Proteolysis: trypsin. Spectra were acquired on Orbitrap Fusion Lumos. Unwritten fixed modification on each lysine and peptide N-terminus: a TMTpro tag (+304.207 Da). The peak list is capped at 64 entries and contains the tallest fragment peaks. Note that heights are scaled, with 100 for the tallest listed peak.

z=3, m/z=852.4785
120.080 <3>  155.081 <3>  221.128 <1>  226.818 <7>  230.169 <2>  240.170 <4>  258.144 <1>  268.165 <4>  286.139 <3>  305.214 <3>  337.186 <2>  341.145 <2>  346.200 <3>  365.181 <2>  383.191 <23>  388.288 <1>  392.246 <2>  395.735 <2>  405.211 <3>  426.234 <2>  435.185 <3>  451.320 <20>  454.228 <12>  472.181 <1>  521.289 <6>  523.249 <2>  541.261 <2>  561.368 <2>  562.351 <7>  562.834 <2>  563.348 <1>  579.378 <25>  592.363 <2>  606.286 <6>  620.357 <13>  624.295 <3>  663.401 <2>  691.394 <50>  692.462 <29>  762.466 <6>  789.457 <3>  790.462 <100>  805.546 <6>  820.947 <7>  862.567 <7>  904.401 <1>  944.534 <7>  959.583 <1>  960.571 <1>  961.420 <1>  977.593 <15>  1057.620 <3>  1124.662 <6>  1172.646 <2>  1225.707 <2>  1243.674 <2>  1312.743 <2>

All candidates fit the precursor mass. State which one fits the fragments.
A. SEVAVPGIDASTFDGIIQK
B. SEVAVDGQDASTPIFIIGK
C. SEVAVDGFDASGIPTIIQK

The answer is A.

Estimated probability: 99%
Assigned peaks: 120.080 = immonium F, 155.081 = int. PG, 268.165 = int. AVP, 286.139 = int. GID, 305.214 = whole tag, 383.191 = int. PGID, 392.246 = b1, 451.320 = y1, 454.228 = int. PGIDA, 521.289 = b2, 541.261 = int. PGIDAS, 561.368 = y2-H2O, 562.351 = y2-NH3, 562.834 = y7++, 579.378 = y2, 592.363 = a3, 620.357 = b3, 663.401 = a4, 691.394 = b4, 692.462 = y3, 762.466 = a5, 790.462 = b5, 805.546 = y4, 862.567 = y5, 944.534 = b7, 959.583 = y6-H2O, 960.571 = y6-NH3, 977.593 = y6, 1057.620 = b8, 1124.662 = y7, 1172.646 = b9, 1225.707 = y8, 1243.674 = b10, 1312.743 = y9